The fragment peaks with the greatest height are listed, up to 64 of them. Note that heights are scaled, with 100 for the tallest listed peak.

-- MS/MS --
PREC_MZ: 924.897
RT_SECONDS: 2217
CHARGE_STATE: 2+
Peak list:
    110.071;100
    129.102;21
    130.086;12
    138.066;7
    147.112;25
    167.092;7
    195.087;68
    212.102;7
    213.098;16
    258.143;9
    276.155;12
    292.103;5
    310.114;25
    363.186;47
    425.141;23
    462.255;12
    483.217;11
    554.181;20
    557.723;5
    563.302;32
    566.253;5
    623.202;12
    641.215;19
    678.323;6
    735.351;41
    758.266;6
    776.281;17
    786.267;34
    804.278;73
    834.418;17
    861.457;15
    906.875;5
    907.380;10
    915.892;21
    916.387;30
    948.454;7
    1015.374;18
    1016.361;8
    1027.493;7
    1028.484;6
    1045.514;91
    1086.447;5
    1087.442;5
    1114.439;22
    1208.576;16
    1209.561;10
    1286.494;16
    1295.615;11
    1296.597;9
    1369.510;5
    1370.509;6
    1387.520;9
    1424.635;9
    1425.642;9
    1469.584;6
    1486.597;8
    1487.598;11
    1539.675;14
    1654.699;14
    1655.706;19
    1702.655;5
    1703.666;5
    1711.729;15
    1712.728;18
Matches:
* HGDDESYPNVGDTVSEK	confident
Mods: none; Elemental formula: C76H113N21O33; Calculated mass: 1847.7810 Da; Matched intensity: 88%
Fragment ions:
110.071 → immonium H
129.102 → y1-H2O
130.086 → y1-NH3
147.112 → y1
167.092 → a2
195.087 → b2
212.102 → internal-PN
258.143 → y2-H2O
276.155 → y2
292.103 → b3-H2O
310.114 → b3
363.186 → y3
425.141 → b4
462.255 → y4
483.217 → internal-PNVGD
554.181 → b5
557.723 → b10²⁺
563.302 → y5
623.202 → b6-H2O
641.215 → b6
678.323 → y6
735.351 → y7
776.281 → a7
786.267 → b7-H2O
804.278 → b7
834.418 → y8
915.892 → precursor-H2O²⁺
916.387 → precursor-NH3²⁺
948.454 → y9
1015.374 → b9
1028.484 → y10-NH3
1045.514 → y10
1086.447 → a10
1087.442 → a10 isotope
1114.439 → b10
1208.576 → y11
1286.494 → b12
1295.615 → y12
1370.509 → b13-NH3
1469.584 → b14-NH3
1486.597 → b14
1487.598 → b14 isotope
1539.675 → y14
1654.699 → y15
1655.706 → y15 isotope
1711.729 → y16
1712.728 → y16 isotope

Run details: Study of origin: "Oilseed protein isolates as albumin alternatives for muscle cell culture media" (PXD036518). Experimental condition: organism: Brassica napus; material: rapeseed protein isolate; extract: alkaline extraction, acid precipitation, soluble at pH 7.2, ultrafiltration 3 kDa. The protein sample was treated with trypsin for digestion. MS instrument: Orbitrap Exploris 480 | fragmentation: HCD.